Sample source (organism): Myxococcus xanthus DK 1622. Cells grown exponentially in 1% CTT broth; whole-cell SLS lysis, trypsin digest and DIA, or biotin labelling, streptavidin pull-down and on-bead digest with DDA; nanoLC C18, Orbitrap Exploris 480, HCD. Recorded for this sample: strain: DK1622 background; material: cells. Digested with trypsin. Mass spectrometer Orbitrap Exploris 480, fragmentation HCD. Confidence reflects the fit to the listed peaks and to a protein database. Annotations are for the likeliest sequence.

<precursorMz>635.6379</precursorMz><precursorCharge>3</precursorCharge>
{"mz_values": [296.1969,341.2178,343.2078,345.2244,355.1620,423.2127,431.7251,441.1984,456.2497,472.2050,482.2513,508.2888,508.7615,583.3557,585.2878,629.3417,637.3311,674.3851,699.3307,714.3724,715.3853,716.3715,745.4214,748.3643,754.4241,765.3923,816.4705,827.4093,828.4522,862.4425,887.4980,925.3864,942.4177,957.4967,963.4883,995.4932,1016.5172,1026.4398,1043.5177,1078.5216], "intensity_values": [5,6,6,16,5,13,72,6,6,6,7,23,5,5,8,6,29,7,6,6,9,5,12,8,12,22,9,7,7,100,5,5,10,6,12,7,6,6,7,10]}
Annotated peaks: y3 = 345.2244 | y4 = 508.2888 | y5 = 637.3311 | y6 = 765.3923 | y7 = 862.4425 | y7++ = 431.7251 | y8 = 963.4883 | y8++ = 482.2513 | y9 = 1078.5216 | b3 = 341.2178 | b4 = 456.2497 | b5 = 585.2878 | b6 = 699.3307 | b8 = 942.4177 | y6-NH3 = 748.3643 | y7-NH3++ = 423.2127 | b8-NH3 = 925.3864 | b9-NH3 = 1026.4398 | PQE internal = 355.1620 | NIDE internal = 472.2050
First choice: LNIDENQDTPQEYGIR
Probability correct: 99%
Other possibilities: none found
PTMs: none
Theoretical neutral mass: 1903.8912 Da
Precursor error: +0.4 ppm
Explained intensity: 72%
From protein: Thioredoxin (trx, Q1D902)
Protein positions: 60-75
Observed mass: 1903.892 Da